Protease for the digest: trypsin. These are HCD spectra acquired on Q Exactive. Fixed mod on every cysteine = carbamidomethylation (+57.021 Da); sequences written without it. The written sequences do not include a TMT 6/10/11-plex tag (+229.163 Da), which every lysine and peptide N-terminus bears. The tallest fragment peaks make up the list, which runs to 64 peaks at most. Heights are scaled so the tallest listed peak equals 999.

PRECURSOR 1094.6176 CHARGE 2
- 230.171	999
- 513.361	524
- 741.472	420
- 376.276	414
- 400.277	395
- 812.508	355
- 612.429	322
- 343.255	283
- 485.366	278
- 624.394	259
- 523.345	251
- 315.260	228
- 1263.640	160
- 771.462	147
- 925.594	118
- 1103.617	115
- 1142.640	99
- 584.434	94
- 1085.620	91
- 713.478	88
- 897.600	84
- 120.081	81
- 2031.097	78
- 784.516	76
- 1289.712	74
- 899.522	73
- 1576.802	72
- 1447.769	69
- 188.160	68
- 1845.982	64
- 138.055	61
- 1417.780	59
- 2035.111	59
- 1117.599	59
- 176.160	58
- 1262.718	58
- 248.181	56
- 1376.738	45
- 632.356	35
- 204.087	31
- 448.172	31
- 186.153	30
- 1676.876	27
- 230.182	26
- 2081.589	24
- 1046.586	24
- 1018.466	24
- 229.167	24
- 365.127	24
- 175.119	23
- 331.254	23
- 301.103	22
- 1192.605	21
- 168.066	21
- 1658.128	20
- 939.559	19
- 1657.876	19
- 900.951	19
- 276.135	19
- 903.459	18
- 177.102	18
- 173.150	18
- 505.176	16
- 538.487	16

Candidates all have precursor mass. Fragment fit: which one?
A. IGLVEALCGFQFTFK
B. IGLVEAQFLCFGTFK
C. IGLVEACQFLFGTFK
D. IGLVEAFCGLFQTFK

It is A, IGLVEALCGFQFTFK. Count of matched b and y ions: 23 for A, 13 for B, 13 for C and 15 for D.

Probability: 0.99
Fragment matches: 120.08 is immonium F, 230.17 is cleaved tag, 276.14 is internal FQ, 315.26 is a1, 343.26 is b1, 365.13 is internal CGF, 376.28 is y1, 400.28 is b2, 485.37 is a3, 513.36 is b3, 523.35 is y2, 584.43 is a4, 612.43 is b4, 624.39 is y3, 713.48 is a5, 741.47 is b5, 771.46 is y4, 784.52 is a6, 812.51 is b6, 897.60 is a7, 899.52 is y5, 925.59 is b7, 1046.59 is y6, 1085.62 is b8, 1103.62 is y7, 1142.64 is b9, 1263.64 is y8, 1289.71 is b10, 1376.74 is y9, 1417.78 is b11, 1447.77 is y10, 1576.80 is y11, 1657.88 is y12-H2O, 1845.98 is y14